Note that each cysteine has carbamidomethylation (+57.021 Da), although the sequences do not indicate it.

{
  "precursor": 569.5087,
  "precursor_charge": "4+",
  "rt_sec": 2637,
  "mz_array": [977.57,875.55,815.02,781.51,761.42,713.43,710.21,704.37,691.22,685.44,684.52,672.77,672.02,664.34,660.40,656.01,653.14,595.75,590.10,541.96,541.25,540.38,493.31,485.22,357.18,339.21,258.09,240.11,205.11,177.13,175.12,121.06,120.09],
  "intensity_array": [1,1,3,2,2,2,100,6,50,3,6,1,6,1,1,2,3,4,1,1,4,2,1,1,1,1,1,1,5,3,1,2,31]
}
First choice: FGGGGDRGGFGGGDRGGFGGGGGGFR (prob. 99%)
Formula: C96H135N35O31
Intensity explained: 87%
Protein: Cold-shock protein (NS258_11310, A0A147J7E7)
Residues: 55-80
Fragment assignments:
- immonium F, 120.09
- a2+, 177.13
- b2+, 205.11
- b13++, 540.38
- y12++, 541.25
- y20+++, 595.75
- y22+++, 653.14
- y23+++, 672.02
- y16++, 684.52
- y24+++, 691.22
- y25+++, 710.21
- b9+, 761.42
- y19++, 815.02

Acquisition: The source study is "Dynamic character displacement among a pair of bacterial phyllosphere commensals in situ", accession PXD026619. The study's record names Rhizobium sp. Leaf68 and Sphingomonas sp. Leaf257. Digestion: trypsin. MS instrument: Orbitrap Fusion | fragmentation: HCD. Low-resolution MS/MS; allow 0.5 m/z on fragment masses.